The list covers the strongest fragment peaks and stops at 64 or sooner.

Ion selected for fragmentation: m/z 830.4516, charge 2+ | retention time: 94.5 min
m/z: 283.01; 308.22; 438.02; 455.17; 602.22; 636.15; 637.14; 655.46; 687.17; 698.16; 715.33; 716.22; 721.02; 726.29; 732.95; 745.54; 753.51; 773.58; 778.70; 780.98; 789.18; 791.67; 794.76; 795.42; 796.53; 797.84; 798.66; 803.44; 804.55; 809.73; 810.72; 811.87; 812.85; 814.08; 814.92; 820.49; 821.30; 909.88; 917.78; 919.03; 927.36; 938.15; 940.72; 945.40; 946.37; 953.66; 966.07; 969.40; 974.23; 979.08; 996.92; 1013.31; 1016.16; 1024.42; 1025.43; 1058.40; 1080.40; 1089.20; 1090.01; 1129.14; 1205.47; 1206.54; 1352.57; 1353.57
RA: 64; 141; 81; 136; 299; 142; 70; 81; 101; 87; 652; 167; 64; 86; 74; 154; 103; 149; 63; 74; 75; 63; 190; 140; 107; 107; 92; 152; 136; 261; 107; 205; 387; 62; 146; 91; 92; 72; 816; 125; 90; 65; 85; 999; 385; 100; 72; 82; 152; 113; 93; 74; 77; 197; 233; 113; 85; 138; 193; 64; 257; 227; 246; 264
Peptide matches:
#1 [Carbamidomethyl]-LHFFIPGFAPLTSR (0.85)
Mods: carbamidomethylation on the N-terminus | Elemental formula: C81H118N20O18 | Monoisotopic mass: 1658.8933 Da | Error: -2.8 ppm | Measured neutral mass: 1658.889 Da
Marked peaks: 308.22 (b2), 455.17 (b3), 602.22 (b4), 715.33 (b5), 716.22 (b5 M+1), 745.54 (y13^2+), 821.30 (prec-18^2+), 927.36 (y9-18), 945.40 (y9), 946.37 (y9 M+1), 1058.40 (y10), 1205.47 (y11), 1206.54 (y11 M+1), 1352.57 (y12)

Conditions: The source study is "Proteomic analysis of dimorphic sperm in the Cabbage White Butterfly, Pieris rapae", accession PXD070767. Sample: Pieris rapae rapae. Experimental condition: health: wild-caught adult male. Proteolytic enzyme: trypsin. Spectra were recorded on Orbitrap Fusion Lumos using CID fragmentation. Fragment m/z values are accurate only to about 0.5.